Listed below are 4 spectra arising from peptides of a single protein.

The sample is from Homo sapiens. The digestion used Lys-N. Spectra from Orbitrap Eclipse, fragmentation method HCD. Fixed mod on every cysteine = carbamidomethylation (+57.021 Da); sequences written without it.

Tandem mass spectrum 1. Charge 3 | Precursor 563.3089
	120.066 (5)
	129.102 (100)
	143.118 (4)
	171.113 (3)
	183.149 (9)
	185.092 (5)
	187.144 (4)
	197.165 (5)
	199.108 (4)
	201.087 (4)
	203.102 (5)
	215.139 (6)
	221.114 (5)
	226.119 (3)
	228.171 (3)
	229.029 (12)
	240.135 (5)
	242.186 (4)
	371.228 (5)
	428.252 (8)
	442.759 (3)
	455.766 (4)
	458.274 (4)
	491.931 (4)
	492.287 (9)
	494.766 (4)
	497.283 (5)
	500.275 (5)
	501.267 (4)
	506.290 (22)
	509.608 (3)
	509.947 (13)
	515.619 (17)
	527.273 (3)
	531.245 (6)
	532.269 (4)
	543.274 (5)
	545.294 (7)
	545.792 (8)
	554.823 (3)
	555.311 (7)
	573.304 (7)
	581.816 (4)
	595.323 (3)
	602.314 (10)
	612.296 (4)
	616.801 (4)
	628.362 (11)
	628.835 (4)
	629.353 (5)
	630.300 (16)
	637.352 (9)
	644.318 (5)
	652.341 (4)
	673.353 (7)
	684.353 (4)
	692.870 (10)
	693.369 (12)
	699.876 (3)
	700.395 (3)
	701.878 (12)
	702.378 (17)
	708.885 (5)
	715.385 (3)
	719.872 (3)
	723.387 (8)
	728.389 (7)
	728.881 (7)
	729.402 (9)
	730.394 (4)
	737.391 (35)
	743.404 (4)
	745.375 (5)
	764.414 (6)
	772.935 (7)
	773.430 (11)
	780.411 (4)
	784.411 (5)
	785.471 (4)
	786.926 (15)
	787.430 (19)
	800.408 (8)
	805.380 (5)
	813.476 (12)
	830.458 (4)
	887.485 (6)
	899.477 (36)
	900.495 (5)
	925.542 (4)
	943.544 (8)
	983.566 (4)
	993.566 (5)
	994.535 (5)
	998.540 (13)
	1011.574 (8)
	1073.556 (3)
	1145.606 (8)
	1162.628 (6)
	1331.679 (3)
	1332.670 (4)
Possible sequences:
#1 KLEEKTTISDKEAVP (99%)
Fragment annotation: 215.139 -> y2, 242.186 -> b2, 371.228 -> b3, 428.252 -> internal KEAV, 500.275 -> b4, 573.304 -> b10++, 628.362 -> b5, 628.835 -> b11-NH3++, 637.352 -> b11++, 692.870 -> b12-H2O++, 693.369 -> b12-NH3++, 701.878 -> b12++, 702.378 -> b12++ 13C, 728.389 -> b13-H2O++, 728.881 -> b13-NH3++, 737.391 -> b13++, 745.375 -> y7, 780.411 -> y14++, 786.926 -> b14++, 787.430 -> b14++ 13C, 830.458 -> b7, 925.542 -> b8-H2O, 943.544 -> b8, 1145.606 -> b10

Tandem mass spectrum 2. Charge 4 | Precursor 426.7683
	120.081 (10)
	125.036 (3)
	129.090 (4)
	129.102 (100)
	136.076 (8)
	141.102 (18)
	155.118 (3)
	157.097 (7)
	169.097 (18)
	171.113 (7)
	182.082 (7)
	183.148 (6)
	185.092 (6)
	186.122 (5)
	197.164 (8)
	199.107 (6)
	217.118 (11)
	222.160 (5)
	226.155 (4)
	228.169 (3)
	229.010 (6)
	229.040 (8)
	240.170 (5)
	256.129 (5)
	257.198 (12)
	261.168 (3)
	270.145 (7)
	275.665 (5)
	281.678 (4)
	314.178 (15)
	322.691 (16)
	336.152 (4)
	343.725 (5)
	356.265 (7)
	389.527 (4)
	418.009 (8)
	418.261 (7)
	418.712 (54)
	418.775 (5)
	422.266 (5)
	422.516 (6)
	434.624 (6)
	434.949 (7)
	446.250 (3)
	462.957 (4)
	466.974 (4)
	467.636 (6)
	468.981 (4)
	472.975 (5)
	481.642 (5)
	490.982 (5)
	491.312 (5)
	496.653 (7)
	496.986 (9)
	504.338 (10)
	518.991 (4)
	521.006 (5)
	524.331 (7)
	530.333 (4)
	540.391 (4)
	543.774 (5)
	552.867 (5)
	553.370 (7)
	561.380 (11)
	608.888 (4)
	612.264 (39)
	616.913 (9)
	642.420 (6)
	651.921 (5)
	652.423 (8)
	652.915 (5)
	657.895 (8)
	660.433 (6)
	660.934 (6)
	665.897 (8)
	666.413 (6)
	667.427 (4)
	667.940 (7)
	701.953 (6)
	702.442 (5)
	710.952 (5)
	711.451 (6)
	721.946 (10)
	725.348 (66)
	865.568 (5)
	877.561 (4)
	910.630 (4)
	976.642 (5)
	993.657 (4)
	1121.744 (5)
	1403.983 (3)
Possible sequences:
#1 KKVAIIRTPPKSPATP (99%)
Fragment annotation: 129.102 -> b2++, 199.107 -> y2-H2O, 217.118 -> y2, 240.170 -> b2-NH3, 256.129 -> internal SPA, 257.198 -> b2, 270.145 -> y3-H2O, 356.265 -> b3, 422.266 -> p-H2O++++, 422.516 -> p-NH3++++, 472.975 -> b13+++, 496.653 -> b14+++, 496.986 -> b14+++ 13C, 504.338 -> b9++, 530.333 -> b15+++, 540.391 -> b5, 552.867 -> b10++, 616.913 -> b11++, 651.921 -> b12-NH3++, 652.423 -> b12-NH3++ 13C, 660.433 -> b12++, 660.934 -> b12++ 13C, 665.897 -> y13-H2O++, 910.630 -> b8

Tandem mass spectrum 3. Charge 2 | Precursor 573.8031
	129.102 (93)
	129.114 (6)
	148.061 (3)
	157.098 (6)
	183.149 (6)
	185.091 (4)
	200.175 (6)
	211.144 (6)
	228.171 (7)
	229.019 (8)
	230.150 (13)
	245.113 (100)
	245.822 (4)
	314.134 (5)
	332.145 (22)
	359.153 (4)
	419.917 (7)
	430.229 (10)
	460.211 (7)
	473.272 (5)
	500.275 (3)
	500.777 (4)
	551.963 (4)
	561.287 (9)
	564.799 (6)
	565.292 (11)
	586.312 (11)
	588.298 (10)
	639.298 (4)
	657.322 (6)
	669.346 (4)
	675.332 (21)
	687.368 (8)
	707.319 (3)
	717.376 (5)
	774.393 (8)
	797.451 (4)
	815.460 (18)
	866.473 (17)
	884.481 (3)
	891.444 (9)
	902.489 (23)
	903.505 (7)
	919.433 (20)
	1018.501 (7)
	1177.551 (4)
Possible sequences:
#1 KVSDGVTKSPE (99%)
Fragment annotation: 129.102 -> internal GV-CO, 148.061 -> y1, 157.098 -> internal GV, 185.091 -> internal SP, 200.175 -> a2, 211.144 -> b2-NH3, 228.171 -> b2, 230.150 -> internal TK, 245.113 -> y2, 314.134 -> y3-H2O, 332.145 -> y3, 359.153 -> internal VSDG, 430.229 -> b4, 500.275 -> b10++, 561.287 -> y5, 564.799 -> p-H2O++, 565.292 -> p-NH3++, 586.312 -> b6, 687.368 -> b7, 717.376 -> y7, 797.451 -> b8-H2O, 815.460 -> b8, 884.481 -> b9-H2O, 902.489 -> b9, 919.433 -> y9, 1018.501 -> y10

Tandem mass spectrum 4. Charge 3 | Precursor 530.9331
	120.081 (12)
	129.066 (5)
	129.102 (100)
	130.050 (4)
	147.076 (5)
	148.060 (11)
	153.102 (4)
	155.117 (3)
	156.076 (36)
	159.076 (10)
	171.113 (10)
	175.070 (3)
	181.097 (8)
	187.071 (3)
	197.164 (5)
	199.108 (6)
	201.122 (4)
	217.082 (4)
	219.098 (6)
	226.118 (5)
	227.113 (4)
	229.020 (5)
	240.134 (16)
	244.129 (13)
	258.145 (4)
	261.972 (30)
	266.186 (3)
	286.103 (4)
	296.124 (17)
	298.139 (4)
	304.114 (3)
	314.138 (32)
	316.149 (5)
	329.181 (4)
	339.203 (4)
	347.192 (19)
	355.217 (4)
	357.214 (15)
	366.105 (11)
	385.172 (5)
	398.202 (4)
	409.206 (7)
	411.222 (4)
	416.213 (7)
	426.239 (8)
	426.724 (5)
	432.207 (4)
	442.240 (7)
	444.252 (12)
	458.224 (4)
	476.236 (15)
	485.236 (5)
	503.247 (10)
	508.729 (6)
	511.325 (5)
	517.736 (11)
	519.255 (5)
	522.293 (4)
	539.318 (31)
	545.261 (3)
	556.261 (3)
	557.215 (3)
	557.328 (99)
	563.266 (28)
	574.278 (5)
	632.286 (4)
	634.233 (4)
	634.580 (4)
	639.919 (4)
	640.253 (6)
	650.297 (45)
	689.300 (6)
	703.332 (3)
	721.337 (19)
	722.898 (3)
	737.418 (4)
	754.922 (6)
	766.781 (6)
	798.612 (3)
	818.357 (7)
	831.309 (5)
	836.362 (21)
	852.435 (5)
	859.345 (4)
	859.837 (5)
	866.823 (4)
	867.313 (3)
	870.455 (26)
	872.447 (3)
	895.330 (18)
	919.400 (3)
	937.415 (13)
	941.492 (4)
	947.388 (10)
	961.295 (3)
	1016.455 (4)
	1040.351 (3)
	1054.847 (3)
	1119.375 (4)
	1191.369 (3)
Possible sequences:
#1 KDLSIPTDASSEKAE (99%)
Fragment annotation: 130.050 -> y1-H2O, 147.076 -> internal SS-CO, 148.060 -> y1, 159.076 -> internal AS, 171.113 -> internal PT-CO, 175.070 -> internal SS, 181.097 -> internal PT-H2O, 187.071 -> internal DA, 199.108 -> internal PT, 201.122 -> internal LS, 217.082 -> internal TD, 219.098 -> y2, 226.118 -> b2-H2O, 240.134 -> internal EK-H2O, 244.129 -> b2, 258.145 -> internal EK, 286.103 -> internal SSE-H2O, 298.139 -> internal DLS-H2O, 304.114 -> internal SSE, 316.149 -> internal DLS, 329.181 -> y3-H2O, 339.203 -> b3-H2O, 347.192 -> y3, 357.214 -> b3, 385.172 -> internal PTDA, 416.213 -> internal SEKA, 426.239 -> b4-H2O, 426.724 -> b8-H2O++, 432.207 -> internal SSEK, 444.252 -> b4, 458.224 -> y4-H2O, 476.236 -> y4, 508.729 -> y10-H2O++, 517.736 -> y10++, 539.318 -> b5-H2O, 545.261 -> y5-H2O, 557.328 -> b5, 563.266 -> y5, 574.278 -> y11++, 632.286 -> y6-H2O, 650.297 -> y6, 703.332 -> y7-H2O, 721.337 -> y7, 737.418 -> b7-H2O, 818.357 -> y8-H2O, 836.362 -> y8, 852.435 -> b8-H2O, 870.455 -> b8, 919.400 -> y9-H2O, 937.415 -> y9, 941.492 -> b9, 1016.455 -> y10-H2O

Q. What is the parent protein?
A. Microtubule-associated protein 2 (MAP2, P11137).